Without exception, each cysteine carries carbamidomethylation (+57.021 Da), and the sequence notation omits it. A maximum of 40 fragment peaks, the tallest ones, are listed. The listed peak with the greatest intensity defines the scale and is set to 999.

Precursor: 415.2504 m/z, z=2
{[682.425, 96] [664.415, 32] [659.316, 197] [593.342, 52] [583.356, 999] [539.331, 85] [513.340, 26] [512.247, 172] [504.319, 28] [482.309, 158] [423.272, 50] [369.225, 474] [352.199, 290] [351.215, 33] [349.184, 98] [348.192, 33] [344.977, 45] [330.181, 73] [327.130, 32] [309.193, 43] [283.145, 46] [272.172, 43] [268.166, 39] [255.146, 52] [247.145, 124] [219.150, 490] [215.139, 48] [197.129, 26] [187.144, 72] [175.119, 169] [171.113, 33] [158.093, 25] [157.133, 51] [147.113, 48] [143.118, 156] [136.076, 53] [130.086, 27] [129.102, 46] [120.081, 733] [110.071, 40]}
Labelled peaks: 583.356 (y_5) | 120.081 (Imm-F) | 219.150 (a_2) | 369.225 (y_3) | 352.199 (y_3-NH3) | 175.119 (y_1) | 482.309 (y_4) | 247.145 (b_2) | 682.425 (y_6) | 330.181 (b_3-H2O) | 187.144 (internal TL-CO) | 255.146 (y_2-NH3) | 215.139 (internal TL) | 272.172 (y_2) | 351.215 (y_3-H2O) | 348.192 (b_3) | 664.415 (y_6-H2O) | 197.129 (internal TL-H2O) | 158.093 (y_1-NH3)
Candidate peptides:
- FVTLPPR	secure
Elemental formula: C40H64N10O9
Calculated monoisotopic mass: 828.4858 Da
Precursor mass error: +0.6 ppm
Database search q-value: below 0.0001
Neutral mass: 828.486 Da

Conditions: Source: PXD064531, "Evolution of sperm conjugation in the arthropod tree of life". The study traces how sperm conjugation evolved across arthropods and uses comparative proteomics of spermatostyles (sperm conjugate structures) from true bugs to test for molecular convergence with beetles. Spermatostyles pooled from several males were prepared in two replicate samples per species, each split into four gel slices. Peptides were generated by digestion with trypsin. Measured on Orbitrap Fusion Lumos.